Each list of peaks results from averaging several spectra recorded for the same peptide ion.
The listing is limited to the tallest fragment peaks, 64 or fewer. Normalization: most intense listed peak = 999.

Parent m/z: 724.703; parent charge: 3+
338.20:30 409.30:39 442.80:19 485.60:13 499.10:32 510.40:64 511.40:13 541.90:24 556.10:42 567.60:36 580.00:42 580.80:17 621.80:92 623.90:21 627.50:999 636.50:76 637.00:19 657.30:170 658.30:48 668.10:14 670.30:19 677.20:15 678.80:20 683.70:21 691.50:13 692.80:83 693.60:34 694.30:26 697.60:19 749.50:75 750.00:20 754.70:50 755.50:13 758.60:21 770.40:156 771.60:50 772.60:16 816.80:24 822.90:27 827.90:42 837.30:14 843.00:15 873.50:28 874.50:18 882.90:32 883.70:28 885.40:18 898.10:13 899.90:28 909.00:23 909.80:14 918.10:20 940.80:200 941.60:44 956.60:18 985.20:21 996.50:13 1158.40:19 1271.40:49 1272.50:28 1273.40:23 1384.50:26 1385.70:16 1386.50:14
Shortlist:
1. EYPQM[Oxidation]NFLHLLIFTAYR: secure
Mods: oxidation on M5; Formula: C103H150N24O26S; Monoisotopic mass: 2171.0874 Da; Intensity explained: 70%; Source protein: Golgi to ER traffic protein 4 (get4, O74432); Protein positions: 223-239; Taxon: Schizosaccharomyces pombe; Stretches of unproven order: E1-Y2, P3-Q4, N6-F7, Y16-R17
Peaks accounted for:
338.20 30 y2
409.30 39 y3
442.80 19 ?
485.60 13 ?
499.10 32 y8 2+
510.40 64 y4
511.40 13 y4 13C
541.90 24 ?
556.10 42 ?
567.60 36 y9 2+
580.00 42 ?
580.80 17 ?
621.80 92 y15-NH3 3+ or y15-H2O 3+
623.90 21 y10 2+
627.50 999 y15 3+
636.50 76 ?
637.00 19 ?
657.30 170 y5
658.30 48 y5 13C
668.10 14 ?
670.30 19 ?
677.20 15 ?
678.80 20 ?
683.70 21 ?
691.50 13 ?
692.80 83 b11-H2O 2+
693.60 34 ?
694.30 26 ?
697.60 19 ?
749.50 75 b12-H2O 2+
750.00 20 ?
754.70 50 y12 2+
755.50 13 ?
758.60 21 b12 2+
770.40 156 y6
771.60 50 y6 13C
772.60 16 ?
816.80 24 ?
822.90 27 ?
827.90 42 y13 2+
837.30 14 ?
843.00 15 ?
873.50 28 b14-H2O 2+
874.50 18 ?
882.90 32 ?
883.70 28 ?
885.40 18 ?
898.10 13 ?
899.90 28 ?
909.00 23 b15-H2O 2+
909.80 14 ?
918.10 20 b15 2+
940.80 200 y15 2+
941.60 44 ?
956.60 18 ?
985.20 21 ?
996.50 13 ?
1158.40 19 ?
1271.40 49 ?
1272.50 28 ?
1273.40 23 ?
1384.50 26 ?
1385.70 16 ?
1386.50 14 ?

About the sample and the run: Biological source: Schizosaccharomyces pombe. Fragmentation used: CID. Fragment masses are of low resolution, good to about 0.5 m/z.